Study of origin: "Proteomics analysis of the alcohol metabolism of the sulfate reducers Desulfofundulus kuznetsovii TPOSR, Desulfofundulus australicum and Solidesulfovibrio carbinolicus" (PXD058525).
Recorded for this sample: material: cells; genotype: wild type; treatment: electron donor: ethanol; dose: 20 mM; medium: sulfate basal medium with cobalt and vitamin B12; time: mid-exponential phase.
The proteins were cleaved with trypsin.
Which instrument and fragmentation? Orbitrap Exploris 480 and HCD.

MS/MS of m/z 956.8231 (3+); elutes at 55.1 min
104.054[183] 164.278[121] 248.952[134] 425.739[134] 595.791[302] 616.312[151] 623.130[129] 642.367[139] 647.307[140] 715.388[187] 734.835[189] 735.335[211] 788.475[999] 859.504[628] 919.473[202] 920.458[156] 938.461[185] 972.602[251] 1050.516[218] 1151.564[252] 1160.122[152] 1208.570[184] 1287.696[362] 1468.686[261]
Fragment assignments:
- y8, 788.475
- y9, 859.504
- y10, 972.602
- y13, 1287.696
- b6, 616.312
- b7, 715.388
- b9, 919.473
- b10, 1050.516
- b11, 1151.564
- b12, 1208.570
- b14, 1468.686
- b14²⁺, 734.835
- b12-H2O²⁺, 595.791
- imm M, 104.054
- b14²⁺ iso1, 735.335
Proposed sequence: KGVAEMVGFMTGMEIDAELAPFAAALAK, 0.90
Mods: none; Error: +7.1 ppm; Bonds covered: 11 of 27; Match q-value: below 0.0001; Protein: Uncharacterized protein (C3Y92_17685, A0A4P6HQB5); Protein positions: 27-54